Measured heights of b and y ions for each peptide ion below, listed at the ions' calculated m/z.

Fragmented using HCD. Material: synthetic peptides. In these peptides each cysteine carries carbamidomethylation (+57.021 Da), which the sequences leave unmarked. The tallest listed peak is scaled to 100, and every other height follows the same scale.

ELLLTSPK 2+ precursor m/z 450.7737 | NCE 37
```
147.113/17 [y1+];
243.134/14 [b2+];
244.166/100 [y2+];
331.198/35 [y3+];
432.245/31 [y4+];
545.329/34 [y5+];
658.413/21 [y6+];
771.497/1 [y7+]
```

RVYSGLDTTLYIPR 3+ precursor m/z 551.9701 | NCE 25
```
175.119/5 [y1+];
256.177/3 [b2+];
272.172/13 [y2+];
274.663/2 [y4++];
331.205/5 [y5++];
338.692/1 [b6++];
381.729/1 [y6++];
385.256/18 [y3+];
396.206/2 [b7++];
419.240/2 [b3+];
446.730/6 [b8++];
497.254/2 [b9++];
506.272/2 [b4+];
546.308/14 [y9++];
548.319/100 [y4+];
563.294/11 [b5+];
574.819/6 [y10++];
661.403/39 [y5+];
676.378/15 [b6+];
762.451/13 [y6+];
791.405/21 [b7+];
863.499/6 [y7+];
892.452/9 [b8+];
978.525/2 [y8+];
993.500/15 [b9+];
1106.584/5 [b10+];
1148.631/1 [y10+]
```

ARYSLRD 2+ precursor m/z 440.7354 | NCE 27
```
134.045/8 [y1+];
228.146/14 [b2+];
290.146/8 [y2+];
374.217/86 [b6++];
391.209/11 [b3+];
478.241/14 [b4+];
490.262/19 [y4+];
591.325/27 [b5+];
653.325/100 [y5+]
```

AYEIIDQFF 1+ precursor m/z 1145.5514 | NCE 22
```
166.086/4 [y1+];
235.108/6 [b2+];
313.155/6 [y2+];
364.150/31 [b3+];
441.213/11 [y3+];
477.234/88 [b4+];
556.240/13 [y4+];
590.318/60 [b5+];
669.324/26 [y5+];
705.345/30 [b6+];
782.408/12 [y6+];
833.404/78 [b7+];
911.451/5 [y7+];
980.472/100 [b8+]
```

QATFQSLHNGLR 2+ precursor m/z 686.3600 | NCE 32
```
175.119/32 [y1+];
200.103/24 [b2+];
301.151/16 [b3+];
345.224/12 [y3+];
398.725/9 [y7++];
448.219/7 [b4+];
459.267/46 [y4+];
462.754/10 [y8++];
514.251/6 [b9++];
536.288/20 [y9++];
586.812/26 [y10++];
596.326/64 [y5+];
622.331/13 [y11++];
709.410/30 [y6+];
796.442/100 [y7+];
924.501/69 [y8+];
1027.496/8 [b9+];
1071.569/46 [y9+];
1172.617/60 [y10+];
1243.654/10 [y11+]
```

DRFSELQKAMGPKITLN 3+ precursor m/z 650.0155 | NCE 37
```
133.061/69 [y1+];
246.145/17 [y2+];
272.135/11 [b2+];
347.193/2 [y3+];
374.685/4 [b6++];
419.204/4 [b3+];
460.277/2 [y4+];
502.762/2 [b8++];
506.236/9 [b4+];
536.813/2 [y10++];
538.280/42 [b9++];
588.372/2 [y5+];
603.800/5 [b10++];
632.311/9 [b11++];
635.278/100 [b5+];
680.838/7 [b12++];
685.424/8 [y6+];
742.446/13 [y7+];
744.885/35 [b13++];
748.362/64 [b6+];
801.427/11 [b14++];
851.951/9 [b15++];
873.486/9 [y8+];
876.421/75 [b7+];
908.493/3 [b16++];
944.523/10 [y9+];
1004.516/14 [b8+];
1072.618/4 [y10+];
1075.553/4 [b9+];
1206.594/4 [b10+];
1263.615/5 [b11+]
```